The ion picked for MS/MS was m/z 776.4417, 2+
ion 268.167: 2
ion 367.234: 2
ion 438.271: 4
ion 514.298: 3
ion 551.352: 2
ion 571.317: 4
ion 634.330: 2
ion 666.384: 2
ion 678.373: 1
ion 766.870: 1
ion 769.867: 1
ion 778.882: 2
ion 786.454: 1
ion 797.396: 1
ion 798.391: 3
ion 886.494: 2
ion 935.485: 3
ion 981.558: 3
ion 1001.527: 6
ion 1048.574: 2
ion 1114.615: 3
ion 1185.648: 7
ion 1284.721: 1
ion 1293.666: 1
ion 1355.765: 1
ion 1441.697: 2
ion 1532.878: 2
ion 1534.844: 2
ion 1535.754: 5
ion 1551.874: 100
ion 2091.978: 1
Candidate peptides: {"PVAVALDTK(+86.04)GPEIR": 0.90}
Modified residues: hydroxyisobutyrylation on K9
Matched intensity: 83%
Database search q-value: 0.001
Measured neutral mass: 1550.869 Da
Ion assignments:
| m/z | ion |
|---|---|
| 268.167 | b3 |
| 367.234 | b4 |
| 438.271 | b5 |
| 514.298 | y4 |
| 551.352 | b6 |
| 571.317 | y5 |
| 666.384 | b7 |
| 678.373 | y12(2+) |
| 886.494 | y7 |
| 981.558 | b9 |
| 1001.527 | y8 |
| 1114.615 | y9 |
| 1185.648 | y10 |
| 1284.721 | y11 |
| 1355.765 | y12 |
| 1551.874 | precursor |

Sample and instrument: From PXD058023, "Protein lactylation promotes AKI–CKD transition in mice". Origin (species): Mus musculus. Sample details: material: kidney. The digest was prepared with trypsin. The instrument in this experiment was timsTOF Pro. Fragment m/z values are singly charged equivalents where a charge could be assigned, and as recorded otherwise.